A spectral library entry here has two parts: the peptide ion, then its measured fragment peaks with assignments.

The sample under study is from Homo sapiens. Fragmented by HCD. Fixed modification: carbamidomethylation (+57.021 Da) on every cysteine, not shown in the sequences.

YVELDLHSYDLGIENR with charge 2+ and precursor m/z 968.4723
136.076	309	Imm-Y
138.054	39	?
169.133	45	?
171.113	32	internal LG
175.119	122	y(1)
181.139	45	?
185.092	34	?
197.129	122	?
201.123	82	internal VE-CO
223.154	33	internal LH-CO
229.119	99	internal VE
235.121	45	?
235.144	500	a(2)
251.150	87	internal LH
253.129	109	?
263.138	378	b(2)
267.149	33	?
272.135	37	y(2)-NH3
289.161	288	y(2)
297.199	34	?
340.149	102	internal ELD-H2O
358.161	118	internal ELD
392.181	337	b(3)
418.202	98	y(3)
457.231	40	internal VELD
477.272	32	a(4)
505.266	42	b(4)
543.303	33	?
588.309	204	y(5)
593.284	99	y(10)-H2O^2
602.289	344	y(10)^2
620.291	262	b(5)
649.827	45	y(11)-H2O^2
658.831	174	y(11)^2
701.393	624	y(6)
707.352	36	?
716.350	138	y(12)^2
733.382	81	b(6)
763.879	42	y(13)-H2O^2
772.888	176	y(13)^2
816.419	225	y(7)
828.405	119	y(14)-H2O^2
837.412	313	y(14)^2
842.438	156	a(7)
870.435	199	b(7)
886.938	128	y(15)^2
956.486	33	?
957.464	118	b(8)
959.467	305	prec-H2O^2
979.486	271	y(8)
1066.515	999	y(9)
1102.512	31	b(9)-H2O
1120.535	33	b(9)
1139.588	32	?
1185.559	74	y(10)-H2O
1186.544	35	y(10)-NH3
1203.575	971	y(10)
1235.557	160	b(10)
1316.661	331	y(11)
1431.691	445	y(12)
1518.752	41	b(13)
1527.713	39	?
1544.772	184	y(13)
1673.816	116	y(14)
Reliability: confident, 99%